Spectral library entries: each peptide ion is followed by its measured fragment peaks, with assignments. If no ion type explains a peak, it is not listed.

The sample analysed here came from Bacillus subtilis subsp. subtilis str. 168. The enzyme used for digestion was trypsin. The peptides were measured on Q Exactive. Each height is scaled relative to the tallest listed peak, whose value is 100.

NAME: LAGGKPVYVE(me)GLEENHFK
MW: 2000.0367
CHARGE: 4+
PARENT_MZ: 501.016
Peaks
102.055 <10%> [imm E]
110.072 <19%> [imm H]
120.081 <17%> [imm F]
129.102 <100%> [y1-H2O]
130.087 <14%> [y1-NH3]
136.076 <71%> [imm Y]
147.113 <23%> [y1]
157.134 <86%> [a2]
185.129 <36%> [b2]
294.181 <15%> [y2]
360.191 <31%> [int. PVY]
459.260 <13%> [int. PVYV]
545.283 <12%> [y4]
674.327 <17%> [y5]
785.358 <14%> [y6-H2O]
803.370 <46%> [y6]
916.457 <10%> [y7]
956.450 <9%> [y8-NH3]
973.478 <58%> [y8]
1098.521 <9%> [y9-H2O]
1116.534 <29%> [y9]
$$$$
Match confidence: fairly confident, 90%